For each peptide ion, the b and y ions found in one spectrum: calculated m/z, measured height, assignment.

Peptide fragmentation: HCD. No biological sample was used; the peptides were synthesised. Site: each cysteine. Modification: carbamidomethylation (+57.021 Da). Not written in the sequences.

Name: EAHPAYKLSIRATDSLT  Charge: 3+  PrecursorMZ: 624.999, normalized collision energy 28
```
(120.066, 96) [y1]
(233.150, 9) [y2]
(338.146, 57) [b3]
(435.199, 1) [b4]
(455.743, 2) [b8++]
(506.236, 3) [b5]
(633.851, 1) [b11++]
(669.299, 5) [b6]
(684.380, 1) [y12++]
(719.899, 2) [y13++]
(768.425, 30) [y14++]
(777.407, 26) [b14++]
(797.394, 4) [b7]
(820.923, 100) [b15++]
(836.954, 2) [y15++]
(876.479, 2) [y8]
(877.465, 63) [b16++]
(963.511, 6) [y9]
(1076.595, 2) [y10]
```

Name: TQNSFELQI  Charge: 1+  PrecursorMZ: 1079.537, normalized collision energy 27
```
(230.114, 78) [b2]
(260.160, 32) [y2]
(344.156, 57) [b3]
(373.245, 41) [y3]
(431.188, 41) [b4]
(502.287, 25) [y4]
(578.257, 59) [b5]
(707.299, 100) [b6]
(820.384, 93) [b7]
(948.442, 64) [b8]
```

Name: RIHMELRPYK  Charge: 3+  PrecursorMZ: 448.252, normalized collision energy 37
```
(147.113, 26) [y1]
(204.129, 26) [b3++]
(269.650, 4) [b4++]
(270.192, 43) [b2]
(310.176, 9) [y2]
(334.171, 13) [b5++]
(338.711, 4) [y5++]
(390.713, 3) [b6++]
(403.232, 2) [y6++]
(407.251, 100) [b3]
(468.763, 11) [b7++]
(537.282, 4) [y8++]
(538.292, 9) [b4]
(563.330, 8) [y4]
(598.821, 6) [b9++]
(667.334, 15) [b5]
(676.414, 23) [y5]
(780.419, 5) [b6]
(805.457, 25) [y6]
(936.497, 11) [y7]
```

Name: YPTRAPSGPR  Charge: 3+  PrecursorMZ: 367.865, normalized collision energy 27
```
(175.119, 1) [y1]
(329.193, 1) [y3]
(370.712, 2) [y7++]
(416.225, 2) [y4]
(421.236, 27) [y8++]
(469.762, 100) [y9++]
(513.278, 2) [y5]
(584.315, 2) [y6]
```

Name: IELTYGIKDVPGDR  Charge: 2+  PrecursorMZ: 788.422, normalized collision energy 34
```
(175.119, 37) [y1]
(243.134, 100) [b2]
(290.146, 2) [y2]
(347.167, 3) [y3]
(356.218, 18) [b3]
(393.709, 5) [y7++]
(444.220, 57) [y4]
(450.251, 2) [y8++]
(457.266, 11) [b4]
(478.762, 9) [y9++]
(543.289, 82) [y5]
(560.293, 26) [y10++]
(610.817, 28) [y11++]
(658.315, 32) [y6]
(667.359, 31) [y12++]
(677.350, 5) [b6]
(731.880, 15) [y13++]
(786.410, 40) [y7]
(790.435, 1) [b7]
(899.495, 12) [y8]
(956.516, 55) [y9]
(1033.556, 8) [b9]
(1119.579, 32) [y10]
(1132.625, 3) [b10]
(1220.627, 23) [y11]
(1333.711, 12) [y12]
(1462.754, 2) [y13]
```

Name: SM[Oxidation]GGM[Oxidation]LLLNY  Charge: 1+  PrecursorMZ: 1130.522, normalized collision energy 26
```
(296.124, 3) [y2]
(349.118, 2) [b4]
(409.208, 2) [y3]
(496.153, 21) [b5]
(522.292, 2) [y4]
(609.237, 50) [b6]
(635.376, 4) [y5]
(722.321, 100) [b7]
(782.412, 3) [y6]
(835.405, 74) [b8]
(839.433, 3) [y7]
(896.455, 7) [y8]
(949.448, 39) [b9]
```

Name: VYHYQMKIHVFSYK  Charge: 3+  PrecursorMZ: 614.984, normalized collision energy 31
```
(147.113, 67) [y1]
(199.108, 5) [y3++]
(263.139, 17) [b2]
(310.176, 23) [y2]
(390.706, 32) [y6++]
(397.208, 22) [y3]
(400.198, 54) [b3]
(447.248, 6) [y7++]
(544.277, 36) [y4]
(563.261, 4) [b4]
(600.803, 15) [b9++]
(640.845, 12) [y10++]
(643.345, 40) [y5]
(691.320, 6) [b5]
(722.376, 100) [y11++]
(767.387, 15) [b12++]
(780.404, 41) [y6]
(790.906, 87) [y12++]
(822.360, 14) [b6]
(872.437, 17) [y13++]
(893.488, 22) [y7]
(950.455, 6) [b7]
(1021.583, 5) [y8]
(1152.623, 14) [y9]
(1280.682, 5) [y10]
```

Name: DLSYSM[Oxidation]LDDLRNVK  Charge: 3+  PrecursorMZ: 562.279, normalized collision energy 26
```
(147.113, 2) [y1]
(229.118, 19) [b2]
(315.208, 3) [y5++]
(316.150, 4) [b3]
(560.295, 4) [y9++]
(603.811, 23) [y10++]
(629.409, 2) [y5]
(685.343, 24) [y11++]
(728.859, 100) [y12++]
(744.436, 1) [y6]
```

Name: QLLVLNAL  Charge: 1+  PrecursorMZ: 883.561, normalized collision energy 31
```
(242.150, 52) [b2]
(317.182, 11) [y3]
(355.234, 100) [b3]
(454.302, 53) [b4]
(567.386, 14) [b5]
(752.466, 8) [b7]
```

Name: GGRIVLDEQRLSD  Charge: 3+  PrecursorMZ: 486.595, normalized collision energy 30
```
(134.045, 37) [y1]
(221.077, 29) [y2]
(242.156, 13) [b5++]
(271.151, 10) [b3]
(298.698, 8) [b6++]
(384.235, 20) [b4]
(483.304, 100) [b5]
(490.262, 35) [y4]
(562.812, 56) [b10++]
(596.388, 29) [b6]
(618.321, 51) [y5]
(619.354, 32) [b11++]
(662.870, 33) [b12++]
(672.367, 3) [y11++]
(711.415, 39) [b7]
(747.363, 44) [y6]
(840.457, 9) [b8]
(862.390, 66) [y7]
(975.474, 10) [y8]
```

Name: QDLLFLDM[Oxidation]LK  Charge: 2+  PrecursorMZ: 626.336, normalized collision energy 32
```
(147.113, 10) [y1]
(244.093, 54) [b2]
(260.197, 9) [y2]
(357.177, 56) [b3]
(407.232, 24) [y3]
(470.261, 5) [b4]
(522.259, 35) [y4]
(617.329, 51) [b5]
(635.343, 62) [y5]
(782.412, 100) [y6]
(895.496, 34) [y7]
(1008.580, 15) [y8]
(1123.607, 6) [y9]
```

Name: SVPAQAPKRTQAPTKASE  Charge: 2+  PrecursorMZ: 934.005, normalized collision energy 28
```
(187.108, 2) [b2]
(434.225, 5) [y4]
(554.293, 3) [b6]
(632.325, 11) [y6]
(657.362, 3) [y12++]
(692.881, 2) [y13++]
(703.362, 3) [y7]
(756.910, 3) [y14++]
(781.444, 15) [b15++]
(816.963, 15) [b16++]
(840.955, 100) [y16++]
(860.479, 8) [b17++]
(1164.648, 2) [b11]
(1235.686, 6) [b12]
(1313.717, 9) [y12]
(1384.754, 5) [y13]
(1680.903, 3) [y16]
```

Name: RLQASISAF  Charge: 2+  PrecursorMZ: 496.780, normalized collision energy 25
```
(166.086, 87) [y1]
(235.148, 2) [b4++]
(237.123, 29) [y2]
(278.664, 5) [b5++]
(324.155, 9) [y3]
(335.206, 2) [b6++]
(378.722, 13) [b7++]
(398.251, 4) [b3]
(414.240, 2) [b8++]
(437.239, 2) [y4]
(469.288, 6) [b4]
(556.320, 20) [b5]
(669.404, 44) [b6]
(756.436, 54) [b7]
(827.473, 100) [b8]
```